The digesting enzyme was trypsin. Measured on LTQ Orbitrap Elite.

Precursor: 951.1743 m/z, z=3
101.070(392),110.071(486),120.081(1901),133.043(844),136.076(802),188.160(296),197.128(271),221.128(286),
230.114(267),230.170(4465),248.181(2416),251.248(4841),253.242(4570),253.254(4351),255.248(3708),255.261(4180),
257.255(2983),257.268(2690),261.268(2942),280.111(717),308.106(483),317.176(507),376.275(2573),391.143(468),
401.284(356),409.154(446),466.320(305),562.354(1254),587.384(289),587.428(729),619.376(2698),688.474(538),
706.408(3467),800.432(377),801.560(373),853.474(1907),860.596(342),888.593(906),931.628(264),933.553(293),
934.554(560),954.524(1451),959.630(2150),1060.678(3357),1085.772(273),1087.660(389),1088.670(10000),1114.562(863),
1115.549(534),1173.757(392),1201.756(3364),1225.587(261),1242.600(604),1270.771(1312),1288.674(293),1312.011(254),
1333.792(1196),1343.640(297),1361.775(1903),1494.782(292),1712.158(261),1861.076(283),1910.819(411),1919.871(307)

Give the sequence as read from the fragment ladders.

Precursor neutral mass is 2850.501 Da (m/z 951.1743, charge state 3+).

Beginning at water plus a proton (19.018), read the y ions from the C-terminus:
y1 376.275: +357.257 = K(+229.16)
y2 562.354: +186.079 = W
y3 619.376: +57.022 = G
y4 706.408: +87.032 = S
y5 853.474: +147.066 = F
y6 954.524: +101.050 = T
y7 1114.562: +160.038 = C(+57.02)
Going from the last y ion to the whole peptide (MH+): 1736.95 = residues not identified by this step

b series, N-terminal end first, starting from the mass of a proton (1.007):
b1 587.428: +586.421 = K(+229.16) with the terminal +229.16
b2 688.474: +101.046 = T
b3 801.560: +113.086 = L/I
b4 888.593: +87.033 = S
b5 959.630: +71.037 = A
b6 1088.670: +129.040 = E
b7 1201.756: +113.086 = L/I
b8 1361.775: +160.019 = C(+57.02)

Between the cleavages of b 1361.775 and y 1114.562, by the precursor mass: 376.18 = residues not identified by this step

Result: (+229.16)-K(+229.16)TLSAELC(+57.02)<gap 376.18>C(+57.02)TFSGWK(+229.16), incomplete where a mass is shown. L = Leu or Ile.

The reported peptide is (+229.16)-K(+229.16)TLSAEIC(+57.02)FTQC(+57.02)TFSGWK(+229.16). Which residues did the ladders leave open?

FTQ weighs 376.175, for the gap of 376.18.
The peptide's calculated mass is 2850.502 Da.

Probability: 99%
Ion assignments:
1088.670	b6
230.170	cleaved tag
706.408	y4
1201.756	b7
1060.678	a6
619.376	y3
376.275	y1
959.630	b5
853.474	y5
1361.775	b8
120.081	Imm-F
954.524	y6
562.354	y2
1333.792	a8
888.593	b4
1114.562	y7
133.043	Imm-C(cam)
587.428	b1
280.111	internal-C(+57.02)F-28
688.474	b2
308.106	internal-C(+57.02)F
391.143	internal-C(+57.02)FT-18
409.154	internal-C(+57.02)FT
101.070	Imm-Q
1173.757	a7
801.560	b3
401.284	b3^2+
860.596	a4
230.114	internal-TQ
931.628	a5
1225.587	y8-17